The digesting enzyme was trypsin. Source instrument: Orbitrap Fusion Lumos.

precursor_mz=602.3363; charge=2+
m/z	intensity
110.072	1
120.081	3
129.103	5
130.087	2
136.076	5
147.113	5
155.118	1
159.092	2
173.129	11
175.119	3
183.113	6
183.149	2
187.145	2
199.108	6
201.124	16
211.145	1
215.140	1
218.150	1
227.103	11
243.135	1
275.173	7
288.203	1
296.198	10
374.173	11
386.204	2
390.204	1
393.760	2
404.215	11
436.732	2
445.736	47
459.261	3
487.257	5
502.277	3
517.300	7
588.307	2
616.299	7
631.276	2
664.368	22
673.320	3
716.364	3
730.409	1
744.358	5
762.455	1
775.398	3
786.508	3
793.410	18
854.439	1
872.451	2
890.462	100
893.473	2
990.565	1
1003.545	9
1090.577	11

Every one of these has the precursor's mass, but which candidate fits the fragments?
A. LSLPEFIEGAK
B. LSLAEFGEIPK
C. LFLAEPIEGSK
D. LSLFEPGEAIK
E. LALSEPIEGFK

Option A: LSLPEFIEGAK. b and y ions matched: 13 for A, 7 for B, 2 for C, 8 for D and 2 for E.

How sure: high
Fragment assignments:
120.081  imm(F)
129.103  y1-H2O
130.087  y1-NH3
147.113  y1
173.129  a2
183.113  b2-H2O
183.149  internal LP-CO
199.108  internal PE-CO
201.124  b2
211.145  internal LP
215.140  internal IE-CO
218.150  y2
227.103  internal PE
243.135  internal IE
275.173  y3
296.198  b3-H2O
374.173  internal PEF
386.204  y4-H2O
390.204  internal EFI
404.215  y4
436.732  y8-H2O²⁺
445.736  y8²⁺
487.257  internal LPEF
502.277  y9²⁺
517.300  y5
616.299  internal PEFIE
664.368  y6
673.320  internal PEFIEG
775.398  y7-H2O
793.410  y7
872.451  y8-H2O
890.462  y8
1003.545  y9
1090.577  y10